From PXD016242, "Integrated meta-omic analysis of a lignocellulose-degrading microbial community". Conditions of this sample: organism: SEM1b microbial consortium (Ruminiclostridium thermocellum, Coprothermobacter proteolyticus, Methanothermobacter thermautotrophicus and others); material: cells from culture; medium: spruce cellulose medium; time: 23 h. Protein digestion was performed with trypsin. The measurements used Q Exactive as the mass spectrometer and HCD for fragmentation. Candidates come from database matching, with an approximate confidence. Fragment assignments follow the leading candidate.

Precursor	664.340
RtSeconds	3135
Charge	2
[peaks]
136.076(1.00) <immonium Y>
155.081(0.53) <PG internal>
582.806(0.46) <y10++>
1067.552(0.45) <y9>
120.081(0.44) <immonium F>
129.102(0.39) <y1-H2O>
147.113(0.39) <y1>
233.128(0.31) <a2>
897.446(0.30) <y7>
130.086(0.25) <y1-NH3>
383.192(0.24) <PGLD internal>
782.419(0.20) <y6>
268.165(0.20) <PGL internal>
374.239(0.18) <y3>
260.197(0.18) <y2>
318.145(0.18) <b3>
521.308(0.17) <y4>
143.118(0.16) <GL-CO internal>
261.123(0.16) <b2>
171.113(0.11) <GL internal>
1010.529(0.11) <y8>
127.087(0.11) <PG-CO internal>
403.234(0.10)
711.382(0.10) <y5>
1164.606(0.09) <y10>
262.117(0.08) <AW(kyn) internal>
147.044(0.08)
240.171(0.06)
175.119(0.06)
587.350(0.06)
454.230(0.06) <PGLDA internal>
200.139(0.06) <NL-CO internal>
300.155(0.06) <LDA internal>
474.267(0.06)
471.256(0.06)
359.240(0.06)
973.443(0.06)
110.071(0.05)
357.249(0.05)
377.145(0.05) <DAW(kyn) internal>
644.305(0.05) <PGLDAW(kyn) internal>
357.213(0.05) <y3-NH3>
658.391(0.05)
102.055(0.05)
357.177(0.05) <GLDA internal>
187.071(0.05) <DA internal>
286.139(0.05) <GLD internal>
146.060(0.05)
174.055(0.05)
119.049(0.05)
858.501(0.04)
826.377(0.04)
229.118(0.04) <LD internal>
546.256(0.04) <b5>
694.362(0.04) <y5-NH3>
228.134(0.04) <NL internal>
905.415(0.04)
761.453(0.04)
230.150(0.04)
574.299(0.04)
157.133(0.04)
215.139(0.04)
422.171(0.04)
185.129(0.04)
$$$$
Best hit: YPGLDAW(kyn)FNLK, 90%
Share of listed intensity explained: 85%; Bonds covered: 10 of 10; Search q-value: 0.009; Species: Acetivibrio thermocellus; Precursor neutral mass: 1326.665 Da; Residues whose order the peaks leave open: none